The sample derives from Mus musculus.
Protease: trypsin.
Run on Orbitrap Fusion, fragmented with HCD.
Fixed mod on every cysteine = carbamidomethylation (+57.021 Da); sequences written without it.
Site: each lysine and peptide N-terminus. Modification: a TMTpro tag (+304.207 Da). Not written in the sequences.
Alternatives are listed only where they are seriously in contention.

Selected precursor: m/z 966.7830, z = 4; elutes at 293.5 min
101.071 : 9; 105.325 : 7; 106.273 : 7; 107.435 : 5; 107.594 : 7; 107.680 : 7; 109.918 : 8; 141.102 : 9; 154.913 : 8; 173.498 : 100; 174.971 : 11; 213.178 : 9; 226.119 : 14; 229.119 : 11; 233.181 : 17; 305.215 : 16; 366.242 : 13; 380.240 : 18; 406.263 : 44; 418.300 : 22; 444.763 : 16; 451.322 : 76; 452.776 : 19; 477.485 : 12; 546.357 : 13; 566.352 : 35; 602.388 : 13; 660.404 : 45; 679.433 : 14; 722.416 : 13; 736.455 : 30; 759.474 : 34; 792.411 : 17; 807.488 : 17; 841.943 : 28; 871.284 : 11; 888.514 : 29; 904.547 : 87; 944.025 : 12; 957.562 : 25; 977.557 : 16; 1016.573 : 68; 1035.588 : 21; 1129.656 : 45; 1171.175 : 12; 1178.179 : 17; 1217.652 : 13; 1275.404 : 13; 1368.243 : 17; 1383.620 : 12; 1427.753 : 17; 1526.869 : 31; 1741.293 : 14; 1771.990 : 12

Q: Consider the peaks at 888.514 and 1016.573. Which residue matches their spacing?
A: The gap equals 128.059 and corresponds to glutamine (Q), which has a residue mass of 128.059.

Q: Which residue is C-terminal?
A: K (lysine).

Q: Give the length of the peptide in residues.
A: 26 residues in total.

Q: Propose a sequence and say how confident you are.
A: LQNVEQLPPDEIKELCQSVMPAGIDK, 0.99

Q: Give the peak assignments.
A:
101.07	imm. Q
226.12	internal PAG
229.12	internal VE
305.22	tag ion
418.30	b1
451.32	y1
452.78	y6^2+
546.36	b2
566.35	y2
660.40	b3
679.43	y3
736.46	y4
759.47	b4
807.49	y5
888.51	b5
904.55	y6
1016.57	b6
1035.59	y7
1129.66	b7
1178.18	b15^2+
1368.24	y19^2+

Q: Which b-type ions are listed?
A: b1, b2, b3, b4, b5, b6, b7 and b15.

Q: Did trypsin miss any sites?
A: 1, after K13.

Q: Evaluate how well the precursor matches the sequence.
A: The m/z should be 966.7821 in theory, so the error is +0.9 ppm.